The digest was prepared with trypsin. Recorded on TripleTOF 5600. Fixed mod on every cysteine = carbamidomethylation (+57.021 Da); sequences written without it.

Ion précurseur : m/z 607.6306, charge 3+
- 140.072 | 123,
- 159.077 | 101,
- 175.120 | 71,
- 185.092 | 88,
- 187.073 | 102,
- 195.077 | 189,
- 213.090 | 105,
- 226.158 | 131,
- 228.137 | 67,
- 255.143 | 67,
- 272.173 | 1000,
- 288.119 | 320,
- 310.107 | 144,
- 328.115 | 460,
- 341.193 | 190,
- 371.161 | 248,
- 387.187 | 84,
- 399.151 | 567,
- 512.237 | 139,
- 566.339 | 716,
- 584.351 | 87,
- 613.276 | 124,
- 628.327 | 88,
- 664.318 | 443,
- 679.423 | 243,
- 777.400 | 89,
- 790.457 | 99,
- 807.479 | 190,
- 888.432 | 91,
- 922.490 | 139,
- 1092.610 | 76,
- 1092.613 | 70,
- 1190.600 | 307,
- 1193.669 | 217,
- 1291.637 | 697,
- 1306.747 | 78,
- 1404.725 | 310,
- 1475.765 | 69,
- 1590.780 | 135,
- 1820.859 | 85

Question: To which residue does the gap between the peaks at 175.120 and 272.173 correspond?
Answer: Spacing 97.053 -> proline (P), residue mass 97.053.

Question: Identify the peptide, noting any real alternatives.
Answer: ETDALTGEVQLPKS(ph)PR
Reliability: 99%

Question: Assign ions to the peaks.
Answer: 159.08 TG internal; 175.12 y1; 187.07 DA internal; 213.09 b2-H2O; 255.14 y2-NH3; 272.17 y2; 288.12 TDA internal; 328.12 b3-H2O; 341.19 y3-H3PO4; 387.19 TGEV internal; 399.15 b4-H2O; 512.24 b5-H2O; 566.34 y5-H3PO4; 613.28 b6-H2O; 664.32 y5; 679.42 y6-H3PO4; 777.40 y6; 807.48 y7-H3PO4; 888.43 y7-NH3; 1092.61 y10-H3PO4; 1190.60 y10; 1193.67 y11-H3PO4; 1291.64 y11; 1306.75 y12-H3PO4; 1404.73 y12; 1475.77 y13; 1590.78 y14